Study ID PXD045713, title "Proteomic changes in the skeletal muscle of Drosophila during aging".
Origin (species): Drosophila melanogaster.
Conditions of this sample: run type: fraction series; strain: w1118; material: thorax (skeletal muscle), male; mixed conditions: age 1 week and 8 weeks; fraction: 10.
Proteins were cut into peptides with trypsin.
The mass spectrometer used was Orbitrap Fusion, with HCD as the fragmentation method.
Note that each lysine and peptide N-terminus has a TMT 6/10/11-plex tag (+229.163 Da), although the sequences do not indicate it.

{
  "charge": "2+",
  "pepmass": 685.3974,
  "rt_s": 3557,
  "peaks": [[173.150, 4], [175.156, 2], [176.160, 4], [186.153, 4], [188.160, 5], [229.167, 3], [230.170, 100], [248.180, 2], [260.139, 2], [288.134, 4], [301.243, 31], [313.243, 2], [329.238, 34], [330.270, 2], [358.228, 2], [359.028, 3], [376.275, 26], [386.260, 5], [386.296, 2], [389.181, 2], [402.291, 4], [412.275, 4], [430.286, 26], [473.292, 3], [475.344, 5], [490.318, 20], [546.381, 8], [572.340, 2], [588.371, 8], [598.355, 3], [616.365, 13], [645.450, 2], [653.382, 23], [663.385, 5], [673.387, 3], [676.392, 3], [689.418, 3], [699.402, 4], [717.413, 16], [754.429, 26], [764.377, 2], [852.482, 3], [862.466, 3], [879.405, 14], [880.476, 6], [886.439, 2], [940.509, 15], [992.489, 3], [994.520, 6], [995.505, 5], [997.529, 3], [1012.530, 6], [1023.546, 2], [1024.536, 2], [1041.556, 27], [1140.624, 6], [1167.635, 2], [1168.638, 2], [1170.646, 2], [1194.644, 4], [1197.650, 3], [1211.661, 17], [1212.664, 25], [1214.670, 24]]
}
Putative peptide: VTWTYNK - 0.99
Modifications: only the fixed ones; Chemical formula: C59[13C]8H102N12[15N]2O16; Backbone bonds with an ion: 6 of 6; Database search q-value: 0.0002; Protein's organism: Drosophila melanogaster; Observed mass: 1368.780 Da
Fragment matches:
m/z 230.170: cleaved tag
m/z 329.238: b1
m/z 301.243: a1
m/z 1041.556: y6
m/z 754.429: y4
m/z 430.286: b2
m/z 376.275: y1
m/z 653.382: y3
m/z 490.318: y2
m/z 717.413: b4
m/z 940.509: y5
m/z 616.365: b3
m/z 588.371: a3
m/z 880.476: b5
m/z 994.520: b6
m/z 402.291: a2
m/z 699.402: b4-H2O
m/z 288.134: int TW
m/z 412.275: b2-H2O
m/z 598.355: b3-H2O
m/z 689.418: a4
m/z 676.392: parent-H2O++
m/z 473.292: y2-NH3
m/z 862.466: b5-H2O
m/z 852.482: a5
m/z 260.139: int TW-CO
m/z 1023.546: y6-H2O
m/z 389.181: int TWT
m/z 1024.536: y6-NH3